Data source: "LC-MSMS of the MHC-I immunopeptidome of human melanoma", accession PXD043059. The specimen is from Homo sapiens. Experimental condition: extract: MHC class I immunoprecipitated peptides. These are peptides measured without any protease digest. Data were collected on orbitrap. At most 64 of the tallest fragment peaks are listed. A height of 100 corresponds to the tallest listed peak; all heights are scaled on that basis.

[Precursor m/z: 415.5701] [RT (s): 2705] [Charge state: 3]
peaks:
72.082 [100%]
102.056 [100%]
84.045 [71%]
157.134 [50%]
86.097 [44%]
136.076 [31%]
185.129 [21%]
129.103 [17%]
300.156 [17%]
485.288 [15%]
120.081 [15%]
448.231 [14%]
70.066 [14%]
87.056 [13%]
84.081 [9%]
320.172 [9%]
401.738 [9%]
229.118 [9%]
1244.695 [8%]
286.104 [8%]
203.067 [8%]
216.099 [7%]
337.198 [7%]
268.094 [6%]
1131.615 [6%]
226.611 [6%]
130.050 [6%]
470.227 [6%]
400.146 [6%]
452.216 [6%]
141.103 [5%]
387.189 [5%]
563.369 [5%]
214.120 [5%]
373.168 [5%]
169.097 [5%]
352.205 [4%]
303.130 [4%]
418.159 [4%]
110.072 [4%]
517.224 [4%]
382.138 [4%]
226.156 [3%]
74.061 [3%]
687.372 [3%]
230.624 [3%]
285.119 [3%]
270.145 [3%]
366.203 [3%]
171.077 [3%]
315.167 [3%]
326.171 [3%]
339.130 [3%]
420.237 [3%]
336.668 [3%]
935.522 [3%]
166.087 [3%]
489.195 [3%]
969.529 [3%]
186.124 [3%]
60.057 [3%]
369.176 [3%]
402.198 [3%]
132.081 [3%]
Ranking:
1. RYQYALRKF, 90%
Elemental formula: C59H89N17O13 | Error: +4.7 ppm | Backbone bonds with an ion: 4 of 8 | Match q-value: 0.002 | Protein: Protein TANC1 (TANC1, Q9C0D5) | Order taken from the database: R1-Y2, Y4-A5, L6-K8
Identified fragments:
y1 +F 166.087
y4 +LRK 563.369
b2 +RY 320.172
b3 +Q 448.231
a3 420.237
prec 1244.695
imm(Q-NH3) 84.045
imm(K-NH3) 84.081
imm(L/I) 86.097
imm(F) 120.081
imm(Y) 136.076